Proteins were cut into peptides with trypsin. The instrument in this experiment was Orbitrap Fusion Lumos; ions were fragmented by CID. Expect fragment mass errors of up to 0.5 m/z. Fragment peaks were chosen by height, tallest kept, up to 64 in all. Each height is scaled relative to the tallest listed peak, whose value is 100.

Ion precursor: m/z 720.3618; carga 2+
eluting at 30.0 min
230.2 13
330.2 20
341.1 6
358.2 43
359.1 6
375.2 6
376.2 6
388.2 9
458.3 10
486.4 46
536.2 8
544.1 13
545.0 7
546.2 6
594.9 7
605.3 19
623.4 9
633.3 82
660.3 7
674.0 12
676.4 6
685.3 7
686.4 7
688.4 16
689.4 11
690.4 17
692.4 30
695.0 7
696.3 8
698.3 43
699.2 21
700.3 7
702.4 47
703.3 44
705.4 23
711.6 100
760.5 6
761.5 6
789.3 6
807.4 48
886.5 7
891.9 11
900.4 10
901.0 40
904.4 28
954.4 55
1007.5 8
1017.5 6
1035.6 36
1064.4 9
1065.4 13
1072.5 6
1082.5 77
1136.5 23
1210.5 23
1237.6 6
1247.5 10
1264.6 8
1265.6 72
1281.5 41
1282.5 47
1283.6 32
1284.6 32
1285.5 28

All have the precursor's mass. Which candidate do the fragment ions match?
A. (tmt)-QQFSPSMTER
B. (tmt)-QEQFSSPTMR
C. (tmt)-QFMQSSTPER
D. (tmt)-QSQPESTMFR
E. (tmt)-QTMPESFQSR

A, which is (tmt)-QQFSPSMTER. Matches among the b and y ions: 12 for A, 3 for B, 5 for C, 4 for D and 3 for E.

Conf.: firm, 99%
Fragment ions:
330.2  a1
358.2  b1
359.1  b1 13C
388.2  y3-17
458.3  a2
486.4  b2
536.2  y4
605.3  a3
623.4  y5
633.3  b3
692.4  a4
702.4  b4-18
711.6  parent-18(2+)
789.3  y7-18
807.4  y7
886.5  b6-18
904.4  b6
954.4  y8
1007.5  a7
1017.5  b7-18
1035.6  b7
1064.4  y9-18
1065.4  y9-17
1082.5  y9
1136.5  b8
1237.6  a9
1247.5  b9-18
1265.6  b9